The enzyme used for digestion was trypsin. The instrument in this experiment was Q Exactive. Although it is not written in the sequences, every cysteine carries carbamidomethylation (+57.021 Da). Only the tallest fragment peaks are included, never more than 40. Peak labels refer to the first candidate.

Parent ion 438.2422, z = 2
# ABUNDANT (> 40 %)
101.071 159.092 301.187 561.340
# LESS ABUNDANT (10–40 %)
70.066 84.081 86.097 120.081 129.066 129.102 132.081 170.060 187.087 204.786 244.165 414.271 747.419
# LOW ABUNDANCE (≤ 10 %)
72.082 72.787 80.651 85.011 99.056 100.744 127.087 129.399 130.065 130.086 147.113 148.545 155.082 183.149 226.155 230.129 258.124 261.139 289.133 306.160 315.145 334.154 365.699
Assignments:
- 70.066: imm P
- 84.081: imm K-17
- 86.097: imm L/I
- 101.071: a2
- 120.081: imm F
- 127.087: int GP-28
- 129.066: b2
- 129.102: y1-18
- 130.086: y1-17
- 147.113: y1
- 155.082: int GP
- 159.092: imm W
- 226.155: y2-18
- 230.129: int AW-28
- 244.165: y2
- 258.124: int AW
- 301.187: y3
- 306.160: int WF-28
- 315.145: b3
- 334.154: int WF
- 365.699: y6-17^2+
- 414.271: y4
- 561.340: y5
- 747.419: y6
Best match: GAWFLGPK
Estimated confidence: 0.99
Chemical formula: C44H62N10O9
Monoisotopic mass: 874.4701 Da
Error: -0.3 ppm
Backbone bonds with an ion: 6 of 7
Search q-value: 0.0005
Cleavage: one end was not made by the enzyme
Order not shown by the fragments: G1-A2